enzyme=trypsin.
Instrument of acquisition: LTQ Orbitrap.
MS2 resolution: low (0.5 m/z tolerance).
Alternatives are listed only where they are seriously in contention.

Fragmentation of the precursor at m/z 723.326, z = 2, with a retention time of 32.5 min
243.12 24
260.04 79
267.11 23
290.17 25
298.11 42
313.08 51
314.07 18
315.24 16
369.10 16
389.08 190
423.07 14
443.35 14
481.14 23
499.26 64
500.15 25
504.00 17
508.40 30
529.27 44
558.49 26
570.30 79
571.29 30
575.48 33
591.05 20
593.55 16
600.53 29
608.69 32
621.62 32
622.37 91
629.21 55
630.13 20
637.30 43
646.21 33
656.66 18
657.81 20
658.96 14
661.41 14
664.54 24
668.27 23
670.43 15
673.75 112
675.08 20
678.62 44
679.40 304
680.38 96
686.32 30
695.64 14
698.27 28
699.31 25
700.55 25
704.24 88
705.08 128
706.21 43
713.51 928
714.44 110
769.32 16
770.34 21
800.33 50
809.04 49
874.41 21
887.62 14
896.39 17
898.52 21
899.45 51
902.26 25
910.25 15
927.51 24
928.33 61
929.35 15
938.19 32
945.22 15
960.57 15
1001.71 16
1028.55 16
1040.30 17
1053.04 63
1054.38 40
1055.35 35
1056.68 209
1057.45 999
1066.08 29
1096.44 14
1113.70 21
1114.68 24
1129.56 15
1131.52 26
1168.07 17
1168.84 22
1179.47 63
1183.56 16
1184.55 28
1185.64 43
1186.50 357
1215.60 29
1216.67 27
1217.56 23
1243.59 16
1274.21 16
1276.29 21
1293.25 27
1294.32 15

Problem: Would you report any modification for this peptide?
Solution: Yes. Modification entry: carbamidomethylation on C2, carbamidomethylation on C5 and a heavy SILAC label on K11.

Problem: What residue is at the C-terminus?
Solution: Lysine, i.e. K.

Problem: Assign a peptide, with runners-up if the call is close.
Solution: VC[Carbamidomethyl]EPC[Carbamidomethyl]YEQLNK[Label:13C(6)] 0.99

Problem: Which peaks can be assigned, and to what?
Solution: 267.11 (y2+), 508.40 (y4+), 637.30 (y5+), 800.33 (y6+), 1057.45 (y8+), 529.27 (y8++), 1186.50 (y9+), 673.75 (y10++), 260.04 (b2+), 389.08 (b3+), 646.21 (b5+), 938.19 (b7+), 1179.47 (b9+)

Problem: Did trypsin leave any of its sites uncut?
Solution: Missed cleavages: none.

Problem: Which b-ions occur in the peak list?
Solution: b2, b3, b5, b7 and b9.

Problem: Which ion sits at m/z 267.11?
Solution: The m/z 267.11 peak is y2+, meaning the last 2 residues (NK), charge 1+.